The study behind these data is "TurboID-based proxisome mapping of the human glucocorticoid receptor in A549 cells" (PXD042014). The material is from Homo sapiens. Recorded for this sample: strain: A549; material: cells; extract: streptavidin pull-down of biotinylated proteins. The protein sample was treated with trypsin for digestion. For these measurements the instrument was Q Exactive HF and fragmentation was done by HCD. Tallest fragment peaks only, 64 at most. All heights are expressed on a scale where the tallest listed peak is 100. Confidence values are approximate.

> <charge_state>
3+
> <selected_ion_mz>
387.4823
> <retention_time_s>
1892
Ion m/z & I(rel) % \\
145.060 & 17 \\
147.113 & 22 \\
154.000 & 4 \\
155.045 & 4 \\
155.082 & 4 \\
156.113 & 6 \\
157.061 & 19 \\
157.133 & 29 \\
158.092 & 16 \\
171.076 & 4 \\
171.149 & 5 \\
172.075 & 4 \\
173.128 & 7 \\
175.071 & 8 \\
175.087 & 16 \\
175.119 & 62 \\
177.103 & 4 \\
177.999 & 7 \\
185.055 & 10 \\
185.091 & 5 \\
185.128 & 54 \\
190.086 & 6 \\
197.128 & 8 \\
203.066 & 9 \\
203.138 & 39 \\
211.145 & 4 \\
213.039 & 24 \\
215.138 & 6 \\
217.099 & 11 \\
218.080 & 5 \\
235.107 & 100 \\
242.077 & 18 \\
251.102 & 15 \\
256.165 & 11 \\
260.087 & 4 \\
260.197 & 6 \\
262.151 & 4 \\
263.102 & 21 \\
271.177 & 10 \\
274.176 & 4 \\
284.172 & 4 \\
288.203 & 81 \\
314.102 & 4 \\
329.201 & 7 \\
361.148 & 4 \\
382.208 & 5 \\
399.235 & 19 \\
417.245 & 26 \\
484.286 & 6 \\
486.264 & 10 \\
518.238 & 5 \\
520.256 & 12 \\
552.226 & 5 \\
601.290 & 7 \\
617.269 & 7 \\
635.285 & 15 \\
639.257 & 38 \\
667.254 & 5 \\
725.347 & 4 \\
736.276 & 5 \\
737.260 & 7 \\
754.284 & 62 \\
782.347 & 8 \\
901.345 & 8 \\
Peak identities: b(2)+ at 145.060, y(1)-NH3+ at 158.092, y(1)+ at 175.119, b(3)-H2O+ at 242.077, b(3)+ at 260.087, y(2)-NH3+ at 271.177, y(2)+ at 288.203, y(3)-H2O+ at 399.235, y(3)+ at 417.245, y(4)+ at 639.257, y(5)-H2O+ at 736.276, y(5)-NH3+ at 737.260, y(5)+ at 754.284, y(6)+ at 901.345
Interpretation: GSDFDC[Cysteinyl]ELR
Probability: 90%
Could also be: none
Elemental formula: C45H69N13O19S2
Calculated monoisotopic mass: 1159.4274 Da
Matched intensity: 39%
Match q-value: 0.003
Organism: Homo sapiens
Order taken from the database: G1-S2